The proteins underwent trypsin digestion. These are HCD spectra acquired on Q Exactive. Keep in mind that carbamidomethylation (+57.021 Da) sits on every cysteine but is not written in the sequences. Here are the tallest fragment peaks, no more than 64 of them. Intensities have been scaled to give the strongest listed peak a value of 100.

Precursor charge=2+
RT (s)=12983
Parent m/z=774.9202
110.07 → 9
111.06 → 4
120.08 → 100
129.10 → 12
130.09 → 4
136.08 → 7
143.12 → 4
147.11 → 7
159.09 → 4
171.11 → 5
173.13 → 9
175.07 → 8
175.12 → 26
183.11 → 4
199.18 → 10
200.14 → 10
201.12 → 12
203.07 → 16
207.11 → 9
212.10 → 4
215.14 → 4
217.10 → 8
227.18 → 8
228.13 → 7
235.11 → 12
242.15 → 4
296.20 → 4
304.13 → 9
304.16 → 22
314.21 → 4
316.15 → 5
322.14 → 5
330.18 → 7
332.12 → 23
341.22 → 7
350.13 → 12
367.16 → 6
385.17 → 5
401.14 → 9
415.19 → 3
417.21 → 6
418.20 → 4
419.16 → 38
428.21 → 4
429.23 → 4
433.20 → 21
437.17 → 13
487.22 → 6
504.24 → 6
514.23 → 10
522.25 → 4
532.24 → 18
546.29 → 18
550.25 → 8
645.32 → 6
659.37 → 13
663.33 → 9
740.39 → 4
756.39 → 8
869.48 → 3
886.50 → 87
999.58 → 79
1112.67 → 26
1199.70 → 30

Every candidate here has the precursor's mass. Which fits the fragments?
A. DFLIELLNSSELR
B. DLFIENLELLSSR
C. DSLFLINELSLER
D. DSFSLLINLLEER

(D)
A count of matched b and y ions gives 1 for A, 1 for B, 4 for C and 14 for D.

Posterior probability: 99%
Explained peaks: [(175.12, "y(1)"), (304.16, "y(2)"), (433.20, "y(3)"), (546.29, "y(4)"), (659.37, "y(5)"), (886.50, "y(7)"), (999.58, "y(8)"), (1112.67, "y(9)"), (1199.70, "y(10)"), (203.07, "b(2)"), (350.13, "b(3)"), (437.17, "b(4)"), (550.25, "b(5)"), (663.33, "b(6)"), (415.19, "y(3)-H2O"), (756.39, "y(6)-NH3"), (332.12, "b(3)-H2O"), (419.16, "b(4)-H2O"), (532.24, "b(5)-H2O"), (645.32, "b(6)-H2O"), (175.07, "a(2)"), (322.14, "a(3)"), (173.13, "internal-SL-CO"), (183.11, "internal-SL-H2O"), (199.18, "internal-LL-CO"), (200.14, "internal-IN-CO"), (201.12, "internal-SL"), (207.11, "internal-SF-CO"), (217.10, "internal-SF-H2O"), (227.18, "internal-LL"), (228.13, "internal-IN"), (235.11, "internal-SF"), (296.20, "internal-SLL-H2O"), (314.21, "internal-SLL"), (341.22, "internal-LIN"), (120.08, "immonium F")]